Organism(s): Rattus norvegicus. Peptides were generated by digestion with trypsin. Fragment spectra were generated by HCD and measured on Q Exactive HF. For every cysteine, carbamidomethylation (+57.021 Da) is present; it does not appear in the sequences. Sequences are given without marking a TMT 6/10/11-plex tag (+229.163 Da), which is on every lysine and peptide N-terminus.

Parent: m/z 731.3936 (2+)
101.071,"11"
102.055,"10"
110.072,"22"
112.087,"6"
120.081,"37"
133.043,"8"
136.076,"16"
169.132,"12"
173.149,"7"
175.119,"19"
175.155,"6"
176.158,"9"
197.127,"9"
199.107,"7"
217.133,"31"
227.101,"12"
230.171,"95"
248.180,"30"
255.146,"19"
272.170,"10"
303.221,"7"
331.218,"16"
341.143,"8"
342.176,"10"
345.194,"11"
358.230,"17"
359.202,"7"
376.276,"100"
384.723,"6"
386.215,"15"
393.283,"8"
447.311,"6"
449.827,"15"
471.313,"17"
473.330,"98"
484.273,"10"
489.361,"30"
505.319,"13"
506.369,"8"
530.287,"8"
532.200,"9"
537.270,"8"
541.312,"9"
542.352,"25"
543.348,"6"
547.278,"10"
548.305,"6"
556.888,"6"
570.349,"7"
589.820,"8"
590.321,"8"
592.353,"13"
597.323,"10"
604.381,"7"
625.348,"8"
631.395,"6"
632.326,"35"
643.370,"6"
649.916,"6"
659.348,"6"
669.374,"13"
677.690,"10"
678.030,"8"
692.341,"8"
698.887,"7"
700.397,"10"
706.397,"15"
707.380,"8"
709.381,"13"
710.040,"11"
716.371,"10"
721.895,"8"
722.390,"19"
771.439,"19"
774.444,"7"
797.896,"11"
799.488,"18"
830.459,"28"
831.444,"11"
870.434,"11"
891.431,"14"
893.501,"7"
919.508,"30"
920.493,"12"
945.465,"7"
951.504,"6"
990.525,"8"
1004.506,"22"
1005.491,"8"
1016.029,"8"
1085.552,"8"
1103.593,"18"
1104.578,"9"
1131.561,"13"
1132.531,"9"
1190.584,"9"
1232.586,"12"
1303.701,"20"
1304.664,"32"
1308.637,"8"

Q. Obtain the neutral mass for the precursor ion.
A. By the relation M = (m/z − 1.00728) × 2, M is 1460.773 Da.

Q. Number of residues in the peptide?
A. A total of 10 residues.

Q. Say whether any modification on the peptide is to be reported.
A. Negative.

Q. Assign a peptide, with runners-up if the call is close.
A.
1. TWDCVLVSPR, 99%

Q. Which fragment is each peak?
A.
- 175.119: y1 +R
- 272.170: y2 +P
- 359.202: y3 +S
- 830.459: y7
- 945.465: y8 +D
- 1131.561: y9 +W
- 331.218: b1 +T
- 632.326: b3 +WD
- 891.431: b5 +CV
- 1004.506: b6 +L
- 1103.593: b7 +V
- 1190.584: b8 +S
- 255.146: y2-NH3
- 342.176: y3-NH3
- 1085.552: b7-H2O
- 303.221: a1
- 722.390: parent-H2O++
- 112.087: immonium R-NH3
- 133.043: immonium C(cam)
- 230.171: cleaved tag

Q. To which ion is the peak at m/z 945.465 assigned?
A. At m/z 945.465 the ion is y8, which denotes the last 8 residues (DCVLVSPR), charge 1+.

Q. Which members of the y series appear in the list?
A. y1, y2, y3, y7, y8 and y9.

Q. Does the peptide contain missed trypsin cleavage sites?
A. There are none.

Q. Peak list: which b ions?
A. b1, b3, b5, b6, b7 and b8.